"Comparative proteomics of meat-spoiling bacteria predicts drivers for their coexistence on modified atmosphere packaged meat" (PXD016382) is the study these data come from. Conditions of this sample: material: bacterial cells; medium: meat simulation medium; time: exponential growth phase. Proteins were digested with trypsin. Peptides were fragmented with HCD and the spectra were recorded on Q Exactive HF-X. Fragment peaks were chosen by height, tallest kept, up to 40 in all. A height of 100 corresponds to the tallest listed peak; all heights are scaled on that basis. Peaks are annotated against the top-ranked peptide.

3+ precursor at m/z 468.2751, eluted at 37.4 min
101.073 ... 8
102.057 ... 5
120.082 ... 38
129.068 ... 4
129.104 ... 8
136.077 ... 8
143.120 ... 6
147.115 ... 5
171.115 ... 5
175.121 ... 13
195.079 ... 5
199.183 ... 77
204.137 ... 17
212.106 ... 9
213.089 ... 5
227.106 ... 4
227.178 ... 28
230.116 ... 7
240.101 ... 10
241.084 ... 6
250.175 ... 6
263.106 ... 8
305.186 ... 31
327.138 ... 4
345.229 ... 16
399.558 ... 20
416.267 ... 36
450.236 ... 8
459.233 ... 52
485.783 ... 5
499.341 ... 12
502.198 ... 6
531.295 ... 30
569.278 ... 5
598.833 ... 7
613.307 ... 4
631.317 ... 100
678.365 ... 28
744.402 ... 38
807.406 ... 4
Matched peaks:
y1+ 175.12
b2+ 171.12
a2+ 143.12
immonium E 102.06
Candidate: VAATLETTVKVDR
Chance of being right: 60%
Precursor neutral mass: 1401.803 Da